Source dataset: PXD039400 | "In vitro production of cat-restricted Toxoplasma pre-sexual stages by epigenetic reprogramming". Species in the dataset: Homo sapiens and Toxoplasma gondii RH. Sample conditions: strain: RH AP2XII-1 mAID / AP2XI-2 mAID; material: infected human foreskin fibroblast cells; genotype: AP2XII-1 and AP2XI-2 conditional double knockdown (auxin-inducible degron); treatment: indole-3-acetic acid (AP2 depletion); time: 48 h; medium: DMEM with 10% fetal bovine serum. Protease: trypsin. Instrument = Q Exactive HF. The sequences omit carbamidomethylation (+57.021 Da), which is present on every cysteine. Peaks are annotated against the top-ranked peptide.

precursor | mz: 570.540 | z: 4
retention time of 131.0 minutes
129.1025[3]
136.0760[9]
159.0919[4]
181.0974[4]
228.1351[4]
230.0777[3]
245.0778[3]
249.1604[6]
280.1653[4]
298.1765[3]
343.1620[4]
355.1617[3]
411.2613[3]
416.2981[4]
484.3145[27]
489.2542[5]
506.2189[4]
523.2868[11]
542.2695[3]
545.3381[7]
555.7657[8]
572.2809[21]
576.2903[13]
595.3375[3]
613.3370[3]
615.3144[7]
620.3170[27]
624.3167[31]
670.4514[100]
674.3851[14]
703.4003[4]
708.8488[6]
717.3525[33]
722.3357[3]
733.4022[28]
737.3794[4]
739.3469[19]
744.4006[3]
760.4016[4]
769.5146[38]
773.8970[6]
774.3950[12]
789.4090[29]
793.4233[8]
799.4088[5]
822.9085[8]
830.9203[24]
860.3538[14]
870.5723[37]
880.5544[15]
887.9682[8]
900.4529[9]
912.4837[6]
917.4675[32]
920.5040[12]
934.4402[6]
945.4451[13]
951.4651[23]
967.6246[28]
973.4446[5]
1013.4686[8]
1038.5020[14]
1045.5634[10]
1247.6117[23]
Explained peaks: 416.2981 y3 +LRK, 545.3381 y4 +E, 674.3851 y5 +E, 789.4090 y6 +D, 917.4675 y7 +Q, 1045.5634 y8 +K, 523.2868 y8²⁺, 1247.6117 y10 +SD, 624.3167 y10²⁺, 717.3525 y11²⁺ +W, 773.8970 y12²⁺ +L, 830.9203 y13²⁺ +N, 506.2189 b4, 129.1025 y1-H2O, 900.4529 y7-NH3, 572.2809 y9-NH3²⁺, 615.3144 y10-H2O²⁺, 708.8488 y11-NH3²⁺, 249.1604 a2, 343.1620 int(LDN), 136.0760 imm Y, 159.0919 imm W
Best match: YLDNLNLWSDKQDEELRK
Conf.: 0.99
Close rivals: none close
Modified residues: none
Elemental formula: C100H155N27O34
Intensity explained: 36%
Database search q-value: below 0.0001
Order taken from the database: Y1-N4, S9-D10, L16-K18